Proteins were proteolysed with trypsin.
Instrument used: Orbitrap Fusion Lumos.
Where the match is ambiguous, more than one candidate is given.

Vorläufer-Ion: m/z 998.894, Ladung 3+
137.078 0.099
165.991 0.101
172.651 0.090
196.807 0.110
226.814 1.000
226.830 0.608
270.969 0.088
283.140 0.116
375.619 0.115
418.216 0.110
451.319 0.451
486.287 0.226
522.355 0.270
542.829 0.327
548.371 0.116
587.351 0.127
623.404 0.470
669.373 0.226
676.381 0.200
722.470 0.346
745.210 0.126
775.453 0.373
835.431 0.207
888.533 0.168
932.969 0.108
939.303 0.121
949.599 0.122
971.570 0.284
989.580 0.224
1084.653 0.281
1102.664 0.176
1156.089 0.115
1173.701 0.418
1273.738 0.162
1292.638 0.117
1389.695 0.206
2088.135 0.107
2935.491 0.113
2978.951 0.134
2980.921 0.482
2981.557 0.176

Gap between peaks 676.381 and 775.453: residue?
A gap of 99.072 fits valine (V), residue mass 99.068.

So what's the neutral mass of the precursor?
The neutral mass is 2993.660 Da, from (m/z − 1.00728) × 3.

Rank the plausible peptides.
  (tmtpro)-IEEVLTLALQNEPSGM(ox)QVVTAK(tmtpro) (0.99)

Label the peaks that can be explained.
y1 451.319, y2 522.355, y3 623.404, y4 722.470, y6 949.599, y10 2+ 669.373, b3 676.381, b4 775.453, b5 888.533, b6 989.580, b7 1102.664, b8 1173.701, y10-CH4SO 1273.738, b6-H2O 971.570, b7-H2O 1084.653

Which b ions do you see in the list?
b3, b4, b5, b6, b7 and b8.